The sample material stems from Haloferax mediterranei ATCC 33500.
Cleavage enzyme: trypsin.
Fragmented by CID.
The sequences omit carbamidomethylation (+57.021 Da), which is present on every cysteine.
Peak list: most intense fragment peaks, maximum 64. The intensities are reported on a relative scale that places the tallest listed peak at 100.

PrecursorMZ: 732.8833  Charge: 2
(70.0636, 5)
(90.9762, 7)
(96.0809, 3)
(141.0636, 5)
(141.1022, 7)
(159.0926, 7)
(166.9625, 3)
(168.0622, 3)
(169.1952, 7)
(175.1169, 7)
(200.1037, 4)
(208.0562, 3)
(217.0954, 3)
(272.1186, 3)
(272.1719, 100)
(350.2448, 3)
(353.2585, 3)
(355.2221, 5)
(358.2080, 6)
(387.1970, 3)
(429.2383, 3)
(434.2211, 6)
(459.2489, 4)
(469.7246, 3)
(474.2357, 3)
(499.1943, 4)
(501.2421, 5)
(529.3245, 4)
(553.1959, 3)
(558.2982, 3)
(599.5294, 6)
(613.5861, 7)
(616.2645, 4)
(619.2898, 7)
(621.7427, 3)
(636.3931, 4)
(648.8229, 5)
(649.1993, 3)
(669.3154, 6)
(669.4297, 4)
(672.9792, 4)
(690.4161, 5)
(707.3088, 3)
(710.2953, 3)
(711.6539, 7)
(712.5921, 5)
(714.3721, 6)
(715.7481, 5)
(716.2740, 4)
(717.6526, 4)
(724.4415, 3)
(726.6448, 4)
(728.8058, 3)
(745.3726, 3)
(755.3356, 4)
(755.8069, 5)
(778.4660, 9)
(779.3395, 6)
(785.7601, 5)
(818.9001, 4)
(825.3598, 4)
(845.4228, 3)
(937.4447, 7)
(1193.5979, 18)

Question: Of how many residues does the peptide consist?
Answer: It contains 13 residues.

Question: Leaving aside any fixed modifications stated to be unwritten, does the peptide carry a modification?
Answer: No.

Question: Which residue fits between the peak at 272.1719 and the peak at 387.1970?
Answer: The match is aspartate (D): gap 115.0251, residue mass 115.0269.

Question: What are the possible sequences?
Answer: APLFVLHGENDPR (99%)

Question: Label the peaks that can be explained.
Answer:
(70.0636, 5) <imm P>
(90.9762, 7) <?>
(96.0809, 3) <?>
(141.0636, 5) <?>
(141.1022, 7) <a_2>
(159.0926, 7) <?>
(166.9625, 3) <?>
(168.0622, 3) <?>
(169.1952, 7) <?>
(175.1169, 7) <y_1>
(200.1037, 4) <?>
(208.0562, 3) <?>
(217.0954, 3) <?>
(272.1186, 3) <?>
(272.1719, 100) <y_2>
(350.2448, 3) <?>
(353.2585, 3) <?>
(355.2221, 5) <?>
(358.2080, 6) <?>
(387.1970, 3) <y_3>
(429.2383, 3) <?>
(434.2211, 6) <?>
(459.2489, 4) <?>
(469.7246, 3) <?>
(474.2357, 3) <?>
(499.1943, 4) <?>
(501.2421, 5) <y_4>
(529.3245, 4) <?>
(553.1959, 3) <?>
(558.2982, 3) <?>
(599.5294, 6) <?>
(613.5861, 7) <?>
(616.2645, 4) <?>
(619.2898, 7) <?>
(621.7427, 3) <?>
(636.3931, 4) <?>
(648.8229, 5) <?>
(649.1993, 3) <?>
(669.3154, 6) <?>
(669.4297, 4) <?>
(672.9792, 4) <?>
(690.4161, 5) <?>
(707.3088, 3) <?>
(710.2953, 3) <?>
(711.6539, 7) <?>
(712.5921, 5) <?>
(714.3721, 6) <?>
(715.7481, 5) <?>
(716.2740, 4) <?>
(717.6526, 4) <?>
(724.4415, 3) <?>
(726.6448, 4) <?>
(728.8058, 3) <?>
(745.3726, 3) <?>
(755.3356, 4) <?>
(755.8069, 5) <?>
(778.4660, 9) <b_7>
(779.3395, 6) <?>
(785.7601, 5) <?>
(818.9001, 4) <?>
(825.3598, 4) <?>
(845.4228, 3) <?>
(937.4447, 7) <y_8>
(1193.5979, 18) <b_11>

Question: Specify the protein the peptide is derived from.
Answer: Dipeptidyl aminopeptidase/acylaminoacyl peptidase (dap2, I3R2R2), residues 536 to 548.

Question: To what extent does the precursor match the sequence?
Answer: Using the theoretical m/z of 732.8833, one obtains an error of 0.0 ppm.

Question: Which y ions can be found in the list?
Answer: y1, y2, y3, y4 and y8.